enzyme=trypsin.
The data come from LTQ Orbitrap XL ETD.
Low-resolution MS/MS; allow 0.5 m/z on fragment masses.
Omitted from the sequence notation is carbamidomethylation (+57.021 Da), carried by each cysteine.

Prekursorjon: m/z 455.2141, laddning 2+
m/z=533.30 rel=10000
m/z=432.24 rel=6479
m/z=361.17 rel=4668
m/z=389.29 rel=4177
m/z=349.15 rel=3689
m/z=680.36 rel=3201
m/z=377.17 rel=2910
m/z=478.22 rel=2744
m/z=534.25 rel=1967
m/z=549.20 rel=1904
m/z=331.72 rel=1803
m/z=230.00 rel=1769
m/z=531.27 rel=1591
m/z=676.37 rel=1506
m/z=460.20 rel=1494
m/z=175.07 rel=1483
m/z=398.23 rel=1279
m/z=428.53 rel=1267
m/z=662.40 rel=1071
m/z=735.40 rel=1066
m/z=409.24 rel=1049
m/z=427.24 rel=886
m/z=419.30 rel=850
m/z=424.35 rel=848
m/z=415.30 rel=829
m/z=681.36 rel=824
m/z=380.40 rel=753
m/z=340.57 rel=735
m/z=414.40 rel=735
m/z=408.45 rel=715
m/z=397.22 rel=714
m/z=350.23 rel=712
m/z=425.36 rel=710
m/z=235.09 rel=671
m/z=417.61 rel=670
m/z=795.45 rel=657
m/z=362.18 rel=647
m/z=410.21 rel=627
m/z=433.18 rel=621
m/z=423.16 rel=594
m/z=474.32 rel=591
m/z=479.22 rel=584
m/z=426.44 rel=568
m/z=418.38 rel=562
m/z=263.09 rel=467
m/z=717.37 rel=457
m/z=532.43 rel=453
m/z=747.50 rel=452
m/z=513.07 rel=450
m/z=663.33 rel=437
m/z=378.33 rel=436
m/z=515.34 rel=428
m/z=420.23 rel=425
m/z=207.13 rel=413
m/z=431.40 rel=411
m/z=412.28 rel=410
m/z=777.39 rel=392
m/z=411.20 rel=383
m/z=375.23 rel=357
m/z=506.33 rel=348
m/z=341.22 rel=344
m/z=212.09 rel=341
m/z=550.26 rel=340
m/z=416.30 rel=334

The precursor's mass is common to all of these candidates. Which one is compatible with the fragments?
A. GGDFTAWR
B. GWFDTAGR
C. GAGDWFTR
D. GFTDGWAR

A fits best. Matched fragment ions of the b and y series: 14 for A, 4 for B, 5 for C and 5 for D.

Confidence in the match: confident
Annotated peaks:
y1 +R: 175.07
y2 +W: 361.17
y3 +A: 432.24
y4 +T: 533.30
y5 +F: 680.36
y6 +D: 795.45
y6^2: 398.23
b3 +GGD: 230.00
b4 +F: 377.17
b5 +T: 478.22
b6 +A: 549.20
b7 +W: 735.40
y3-NH3: 415.30
y4-H2O: 515.34
y5-H2O: 662.40
y5-H2O^2: 331.72
y6-H2O: 777.39
y6-H2O^2: 389.29
b3-H2O: 212.09
b5-H2O: 460.20
b6-H2O: 531.27
b7-H2O: 717.37
y2 M+1: 362.18
b4 M+1: 378.33
y3 M+1: 433.18
b5 M+1: 479.22
b6-H2O M+1: 532.43
y4 M+1: 534.25
b6 M+1: 550.26
y5 M+1: 681.36